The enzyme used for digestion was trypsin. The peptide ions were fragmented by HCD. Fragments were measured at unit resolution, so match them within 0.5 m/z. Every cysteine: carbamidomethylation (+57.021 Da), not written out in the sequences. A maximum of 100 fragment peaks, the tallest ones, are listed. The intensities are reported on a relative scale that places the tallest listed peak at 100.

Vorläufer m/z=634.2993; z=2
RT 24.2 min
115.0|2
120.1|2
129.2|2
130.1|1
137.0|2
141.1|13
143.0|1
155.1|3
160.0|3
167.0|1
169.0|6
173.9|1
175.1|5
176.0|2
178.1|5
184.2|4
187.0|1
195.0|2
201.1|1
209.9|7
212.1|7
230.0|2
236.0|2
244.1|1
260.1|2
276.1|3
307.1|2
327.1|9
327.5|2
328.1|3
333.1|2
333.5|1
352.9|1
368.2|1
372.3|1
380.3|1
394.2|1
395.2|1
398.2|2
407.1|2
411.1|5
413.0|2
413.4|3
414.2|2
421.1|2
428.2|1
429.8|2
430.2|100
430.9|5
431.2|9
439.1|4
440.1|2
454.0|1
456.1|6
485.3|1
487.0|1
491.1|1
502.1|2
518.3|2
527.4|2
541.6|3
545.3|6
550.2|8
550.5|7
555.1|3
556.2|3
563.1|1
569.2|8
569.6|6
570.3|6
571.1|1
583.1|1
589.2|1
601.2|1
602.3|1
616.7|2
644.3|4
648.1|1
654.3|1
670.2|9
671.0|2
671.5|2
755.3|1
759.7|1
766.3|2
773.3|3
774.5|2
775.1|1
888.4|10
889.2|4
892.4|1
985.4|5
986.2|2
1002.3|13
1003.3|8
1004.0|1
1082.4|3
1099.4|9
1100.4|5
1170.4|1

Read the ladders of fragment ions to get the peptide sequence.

The 2+ precursor at m/z 634.2993 corresponds to a neutral mass of 1266.584 Da.

y series, reading in from the C-terminus, initial value water plus a proton (19.018):
y1 175.1: +156.1 = R
y2 276.1: +101.0 = T
y4 430.2: +154.1 = a gap that could be G + P
y5 545.3: +115.1 = D
y6 644.3: +99.0 = V
y7 773.3: +129.0 = E
y8 888.4: +115.1 = D
y9 1002.3: +113.9 = N
y10 1099.4: +97.1 = P
MH+ exceeds the last y ion by 168.2, corresponding to a gap that could be A + P

These singly charged ions give only part of the sequence: (168.2 Da)PNDEVD(154.1 Da)TR.

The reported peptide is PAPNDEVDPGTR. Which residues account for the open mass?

- PA: calculated 168.090, observed 168.2
- PG: calculated 154.074, observed 154.1
Total: 1266.584 Da calculated, 1266.584 Da from the precursor.

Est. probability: 99%
Marked peaks: 141.1 is a2; 169.0 is b2; 175.1 is y1; 276.1 is y2; 430.2 is y4; 545.3 is y5; 550.2 is y10(2+); 644.3 is y6; 773.3 is y7; 888.4 is y8; 889.2 is y8 M+1; 985.4 is y9-NH3; 986.2 is y9-NH3 M+1; 1002.3 is y9; 1003.3 is y9 M+1; 1082.4 is y10-NH3; 1099.4 is y10; 1100.4 is y10 M+1